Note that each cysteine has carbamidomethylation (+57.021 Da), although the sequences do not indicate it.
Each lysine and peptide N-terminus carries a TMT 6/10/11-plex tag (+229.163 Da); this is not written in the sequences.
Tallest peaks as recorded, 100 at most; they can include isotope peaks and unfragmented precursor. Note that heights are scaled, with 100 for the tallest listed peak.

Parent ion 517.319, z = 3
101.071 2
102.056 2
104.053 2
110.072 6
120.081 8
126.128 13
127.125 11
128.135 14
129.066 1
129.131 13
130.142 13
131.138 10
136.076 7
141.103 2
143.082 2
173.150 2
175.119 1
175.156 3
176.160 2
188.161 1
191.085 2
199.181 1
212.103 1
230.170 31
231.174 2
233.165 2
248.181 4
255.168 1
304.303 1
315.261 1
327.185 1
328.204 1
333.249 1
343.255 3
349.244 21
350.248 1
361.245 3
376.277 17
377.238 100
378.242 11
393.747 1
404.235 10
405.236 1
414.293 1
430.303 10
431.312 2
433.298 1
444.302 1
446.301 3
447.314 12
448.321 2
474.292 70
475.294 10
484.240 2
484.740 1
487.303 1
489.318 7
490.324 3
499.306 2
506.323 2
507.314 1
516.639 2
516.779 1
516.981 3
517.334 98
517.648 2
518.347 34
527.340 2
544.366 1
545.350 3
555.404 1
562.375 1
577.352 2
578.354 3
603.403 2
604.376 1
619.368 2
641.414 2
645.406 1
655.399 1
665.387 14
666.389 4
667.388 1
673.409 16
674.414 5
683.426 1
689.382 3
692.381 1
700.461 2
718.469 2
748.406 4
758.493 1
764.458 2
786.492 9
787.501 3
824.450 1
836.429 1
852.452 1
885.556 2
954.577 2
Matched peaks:
y1 +K	376.277
y2 +A	447.314
y3 +M	578.354
y4 +S	665.387
y5 +V	764.458
b1 +I	343.255
b2 +T	444.302
b3 +T	545.350
b4 +Q	673.409
b5 +L	786.492
b6 +V	885.556
b3-H2O	527.340
b4-H2O	655.399
b7-H2O	954.577
a1	315.261
a5	758.493
imm Q	101.071
imm M	104.053
tag ion	230.170
reporter	126.128
reporter	127.125
reporter	128.135
reporter	129.131
reporter	130.142
reporter	131.138
tag ion isotope	231.174
y2 isotope	448.321
y4 isotope	666.389
y4 2nd isotope	667.388
b4 isotope	674.414
b5 isotope	787.501
Top hit: ITTQLVSMAK
Est. probability: 99%
Other possibilities: none found
Mods: only the fixed ones
Formula: C63[13C]8H126N14[15N]2O19S
Monoisotopic mass: 1548.9315 Da
Intensity explained: 30%
Residues whose order the peaks leave open: none

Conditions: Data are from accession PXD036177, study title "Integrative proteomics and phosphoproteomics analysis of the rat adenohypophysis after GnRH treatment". The specimen is from Rattus norvegicus. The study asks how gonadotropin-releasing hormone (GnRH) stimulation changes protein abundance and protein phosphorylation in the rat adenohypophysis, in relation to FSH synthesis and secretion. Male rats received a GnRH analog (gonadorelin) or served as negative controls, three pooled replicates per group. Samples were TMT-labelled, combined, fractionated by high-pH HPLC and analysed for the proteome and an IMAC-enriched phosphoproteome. The sample: material: adenohypophysis; multiplexed conditions: negative control and GnRH (gonadorelin) treated. The proteins were cleaved with trypsin. Fragmentation: HCD; instrument: Q Exactive HF.